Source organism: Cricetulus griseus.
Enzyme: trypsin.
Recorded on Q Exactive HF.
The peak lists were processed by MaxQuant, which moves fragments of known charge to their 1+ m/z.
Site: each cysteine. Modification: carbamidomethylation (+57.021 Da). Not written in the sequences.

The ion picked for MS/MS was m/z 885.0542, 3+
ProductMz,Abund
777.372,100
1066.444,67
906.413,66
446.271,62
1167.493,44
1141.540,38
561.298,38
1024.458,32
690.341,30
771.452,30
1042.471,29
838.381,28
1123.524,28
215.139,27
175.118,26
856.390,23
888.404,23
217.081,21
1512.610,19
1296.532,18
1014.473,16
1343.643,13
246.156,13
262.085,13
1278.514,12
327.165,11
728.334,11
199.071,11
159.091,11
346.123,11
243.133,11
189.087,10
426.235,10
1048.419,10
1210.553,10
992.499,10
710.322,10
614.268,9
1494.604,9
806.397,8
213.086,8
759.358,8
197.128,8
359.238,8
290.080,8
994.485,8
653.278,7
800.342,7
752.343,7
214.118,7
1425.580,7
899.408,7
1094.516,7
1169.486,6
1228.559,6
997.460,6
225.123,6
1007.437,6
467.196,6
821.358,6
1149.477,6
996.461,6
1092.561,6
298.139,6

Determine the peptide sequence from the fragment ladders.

Since the precursor at m/z 885.0542 has charge 3+, its neutral mass is 2652.141 Da.

y ladder, read from the C-terminal end, beginning with water plus a proton (19.018):
y1 175.118: +156.100 = R
y2 246.156: +71.038 = A
y3 359.238: +113.082 = L/I
y4 446.271: +87.033 = S
y5 561.298: +115.027 = D
y6 690.341: +129.043 = E
y7 777.372: +87.031 = S
y8 906.413: +129.041 = E
y9 1066.444: +160.031 = C(+57.02)
y10 1167.493: +101.049 = T
y11 1296.532: +129.039 = E
y12 1425.580: +129.048 = E
y13 1512.610: +87.030 = S
Step from the final y ion to the whole peptide (MH+): 1140.54 = residues left unassigned

b series | from N-terminus | start H+ (1.007):
b2 243.133: +242.126 = possibly E + L/I, or K + N
b? 728.334: +485.201 = residues left unassigned
b? 856.390: +128.056 = Q
b? 1042.471: +186.081 = W
b? 1141.540: +99.069 = V

From these steps alone: [242.126][485.201]QWVSEETCESEDSLAR. L = Leu or Ile.

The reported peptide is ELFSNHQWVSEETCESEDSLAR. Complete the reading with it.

Gap 242.126 -> EL (242.127)
Gap 485.201 -> FSNH (485.202)
The whole peptide comes to 2652.140 Da, against 2652.141 measured.

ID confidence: secure
Peak annotations:
- y7, 777.372
- y9, 1066.444
- y8, 906.413
- y4, 446.271
- y10, 1167.493
- b9, 1141.540
- y5, 561.298
- b8-H2O, 1024.458
- y6, 690.341
- b8, 1042.471
- b7-H2O, 838.381
- b9-H2O, 1123.524
- a2, 215.139
- y1, 175.118
- b7, 856.390
- y8-H2O, 888.404
- internal SE, 217.081
- y13, 1512.610
- y11, 1296.532
- a8, 1014.473
- y2, 246.156
- internal TC, 262.085
- y11-H2O, 1278.514
- b6, 728.334
- internal SE-H2O, 199.071
- imm W, 159.091
- internal SEE, 346.123
- b2, 243.133
- internal SE-CO, 189.087
- b10-H2O, 1210.553
- b6-H2O, 710.322
- y13-H2O, 1494.604
- y7-H2O, 759.358
- y3, 359.238
- internal CE, 290.080
- y12, 1425.580
- b2-H2O, 225.123
- internal SNHQ, 467.196
- y10-H2O, 1149.477